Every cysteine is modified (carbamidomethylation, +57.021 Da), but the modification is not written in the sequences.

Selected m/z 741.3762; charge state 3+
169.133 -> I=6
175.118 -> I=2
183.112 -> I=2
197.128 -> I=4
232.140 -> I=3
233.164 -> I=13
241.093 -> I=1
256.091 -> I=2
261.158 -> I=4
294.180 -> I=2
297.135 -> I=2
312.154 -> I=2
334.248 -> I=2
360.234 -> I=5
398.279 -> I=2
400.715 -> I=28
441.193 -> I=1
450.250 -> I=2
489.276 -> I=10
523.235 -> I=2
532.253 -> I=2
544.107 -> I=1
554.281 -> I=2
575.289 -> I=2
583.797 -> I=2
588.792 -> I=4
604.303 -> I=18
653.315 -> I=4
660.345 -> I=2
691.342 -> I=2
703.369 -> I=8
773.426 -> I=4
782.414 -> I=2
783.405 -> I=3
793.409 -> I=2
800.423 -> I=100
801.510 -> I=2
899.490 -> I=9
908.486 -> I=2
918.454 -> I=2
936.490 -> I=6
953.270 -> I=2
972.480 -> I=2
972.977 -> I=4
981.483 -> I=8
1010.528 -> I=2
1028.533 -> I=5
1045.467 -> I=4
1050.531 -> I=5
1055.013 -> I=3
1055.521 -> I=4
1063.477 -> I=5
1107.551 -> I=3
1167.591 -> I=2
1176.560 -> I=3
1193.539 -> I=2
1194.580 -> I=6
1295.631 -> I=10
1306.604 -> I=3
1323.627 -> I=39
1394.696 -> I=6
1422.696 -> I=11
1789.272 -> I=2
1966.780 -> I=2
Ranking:
#1 LFQDRLYNGSEVPVDEKGR (0.99)
Mods: none | Theoretical neutral mass: 2221.1127 Da | Backbone bonds with an ion: 16 of 18 | Protein match: Enoyl-[acyl-carrier-protein] reductase [NADH] (fabV, A5FE91) | Residues: 310-328 | Residues whose order the peaks leave open: Q3-R5
Fragment annotation:
175.118 y1
232.140 y2
360.234 y3
489.276 y4
604.303 y5
703.369 y6
800.423 y7
400.715 y7++
899.490 y8
450.250 y8++
1028.533 y9
981.483 y17++
1055.013 y18++
261.158 b2
660.345 b5
773.426 b6
936.490 b7
1050.531 b8
1107.551 b9
554.281 b9++
1194.580 b10
1323.627 b11
1422.696 b12
782.414 y7-H2O
1010.528 y9-H2O
972.480 y17-H2O++
972.977 y17-NH3++
588.792 b10-H2O++
1306.604 b11-NH3
653.315 b11-H2O++
233.164 a2
1295.631 a11
1394.696 a12
169.133 internal VP-CO
197.128 internal VP
312.154 internal PVD
441.193 internal PVDE
1055.521 y18++ 13C

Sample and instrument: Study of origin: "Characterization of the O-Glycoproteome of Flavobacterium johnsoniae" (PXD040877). The sample was sourced from Flavobacterium johnsoniae UW101. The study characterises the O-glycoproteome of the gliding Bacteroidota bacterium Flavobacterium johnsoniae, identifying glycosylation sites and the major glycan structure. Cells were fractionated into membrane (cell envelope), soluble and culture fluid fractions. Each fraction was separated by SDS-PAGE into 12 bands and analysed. Conditions of this sample: strain: UW101; extract: SDS-PAGE gel bands, trypsin digest. Peptides were produced with trypsin as the protease. The spectra were recorded on Orbitrap Fusion Lumos.